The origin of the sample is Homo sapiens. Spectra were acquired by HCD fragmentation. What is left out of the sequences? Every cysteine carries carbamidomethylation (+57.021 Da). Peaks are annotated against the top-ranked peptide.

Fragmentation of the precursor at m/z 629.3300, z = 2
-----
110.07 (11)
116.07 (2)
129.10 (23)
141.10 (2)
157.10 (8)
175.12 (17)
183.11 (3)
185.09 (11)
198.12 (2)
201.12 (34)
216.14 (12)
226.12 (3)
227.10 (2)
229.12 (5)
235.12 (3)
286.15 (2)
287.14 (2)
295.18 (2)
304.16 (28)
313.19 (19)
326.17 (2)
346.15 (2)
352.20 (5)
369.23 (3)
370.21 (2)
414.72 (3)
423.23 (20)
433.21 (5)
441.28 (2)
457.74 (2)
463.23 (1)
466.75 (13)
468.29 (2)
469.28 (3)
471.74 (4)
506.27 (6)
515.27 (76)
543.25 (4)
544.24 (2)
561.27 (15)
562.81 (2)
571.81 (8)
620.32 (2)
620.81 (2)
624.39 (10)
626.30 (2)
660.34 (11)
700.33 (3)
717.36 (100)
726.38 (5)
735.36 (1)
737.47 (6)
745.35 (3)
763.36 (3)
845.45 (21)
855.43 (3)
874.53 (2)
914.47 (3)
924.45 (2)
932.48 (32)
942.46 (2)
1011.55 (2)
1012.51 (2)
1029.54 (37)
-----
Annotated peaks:
| m/z | ion |
|---|---|
| 129.10 | internal GV-CO |
| 157.10 | internal GV |
| 175.12 | y1 |
| 185.09 | internal PS |
| 198.12 | internal SK-H2O |
| 201.12 | a2 |
| 216.14 | internal SK |
| 229.12 | b2 |
| 286.15 | y2-H2O |
| 287.14 | y2-NH3 |
| 295.18 | internal PSK-H2O |
| 304.16 | y2 |
| 313.19 | internal PSK |
| 326.17 | b3 |
| 414.72 | y7-NH3++ |
| 423.23 | y7++ |
| 433.21 | y3 |
| 457.74 | y8-H2O++ |
| 466.75 | y8++ |
| 469.28 | internal PSKGV |
| 506.27 | y9-H2O++ |
| 515.27 | y9++ |
| 543.25 | y4-H2O |
| 561.27 | y4 |
| 562.81 | y10-H2O++ |
| 571.81 | y10++ |
| 620.32 | p-H2O++ |
| 620.81 | p-NH3++ |
| 660.34 | y5 |
| 700.33 | y6-NH3 |
| 717.36 | y6 |
| 845.45 | y7 |
| 914.47 | y8-H2O |
| 932.48 | y8 |
| 1012.51 | y9-NH3 |
| 1029.54 | y9 |
Interpretation: DLPSKGVQEER (firm)
Formula: C52H88N16O20 | Precursor mass error: +7.4 ppm | Intensity explained: 86% | Protein: Nuclear valosin-containing protein-like (NVL, O15381) | Protein positions: 505-515 | Measured neutral mass: 1256.645 Da | Residues whose order the peaks leave open: none